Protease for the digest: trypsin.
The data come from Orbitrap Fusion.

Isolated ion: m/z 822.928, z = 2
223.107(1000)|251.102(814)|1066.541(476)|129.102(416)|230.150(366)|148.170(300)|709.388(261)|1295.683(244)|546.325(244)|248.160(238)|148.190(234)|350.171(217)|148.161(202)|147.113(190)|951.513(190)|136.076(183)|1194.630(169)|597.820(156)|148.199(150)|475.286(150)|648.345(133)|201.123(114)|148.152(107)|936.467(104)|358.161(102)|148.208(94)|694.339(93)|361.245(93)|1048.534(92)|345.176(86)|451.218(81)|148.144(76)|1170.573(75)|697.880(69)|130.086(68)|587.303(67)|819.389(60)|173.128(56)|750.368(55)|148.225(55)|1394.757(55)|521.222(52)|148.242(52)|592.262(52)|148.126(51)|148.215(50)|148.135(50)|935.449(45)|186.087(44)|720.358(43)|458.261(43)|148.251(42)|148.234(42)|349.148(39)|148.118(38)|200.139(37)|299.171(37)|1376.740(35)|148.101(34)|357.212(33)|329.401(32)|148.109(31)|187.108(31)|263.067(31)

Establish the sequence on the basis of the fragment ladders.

The neutral mass calculated from the precursor m/z 822.928 and charge 2+ is 1643.841 Da.

y ladder (C-terminus first), start = water + proton (19.018):
y1 147.113: +128.095 = K
y2 248.160: +101.047 = T
y3 361.245: +113.085 = L/I
y4 475.286: +114.041 = N
y5 546.325: +71.039 = A
y6 709.388: +163.063 = Y
y8 951.513: +242.125 = a gap, perhaps E + L/I, or K + N
y9 1066.541: +115.028 = D
y10 1194.630: +128.089 = K
y11 1295.683: +101.053 = T
y12 1394.757: +99.074 = V
The whole peptide (MH+) lies 250.09 above the last y ion, matching a gap, perhaps S + Y

Start at 1.007 (a proton) and follow the b series from the N-terminus:
b2 251.102: +250.095 = a gap, perhaps S + Y
b3 350.171: +99.069 = V
b4 451.218: +101.047 = T
b6 694.339: +243.121 = a gap, perhaps D + K, or R + S
b8 936.467: +242.128 = a gap, perhaps E + L/I, or K + N
b10 1170.573: +234.106 = a gap, perhaps A + Y, or F + S, or H + P

The steps fix [gap 250.095]VTKD[gap 242.128]YANLTK, where a mass stands for residues that they leave open. Read L as L or I.

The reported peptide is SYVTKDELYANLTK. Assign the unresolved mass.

SY weighs 250.095, for the gap of 250.095.
EL weighs 242.127, for the gap of 242.128.
Peptide mass: 1643.841 Da (calculated).

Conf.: 99%
Matched peaks: 223.107 a2 | 251.102 b2 | 1066.541 y9 | 129.102 y1-H2O | 230.150 y2-H2O | 709.388 y6 | 1295.683 y11 | 546.325 y5 | 248.160 y2 | 350.171 b3 | 147.113 y1 | 951.513 y8 | 136.076 imm(Y) | 1194.630 y10 | 597.820 y10++ | 475.286 y4 | 648.345 y11++ | 201.123 internal-VT | 936.467 b8 | 358.161 internal-DEL | 694.339 b6 | 361.245 y3 | 1048.534 y9-H2O | 345.176 internal-TKD | 451.218 b4 | 1170.573 b10 | 697.880 y12++ | 130.086 y1-NH3 | 173.128 internal-VT-CO | 1394.757 y12 | 521.222 internal-DELY | 186.087 internal-AN | 458.261 y4-NH3 | 349.148 internal-YAN | 299.171 internal-ANL | 1376.740 y12-H2O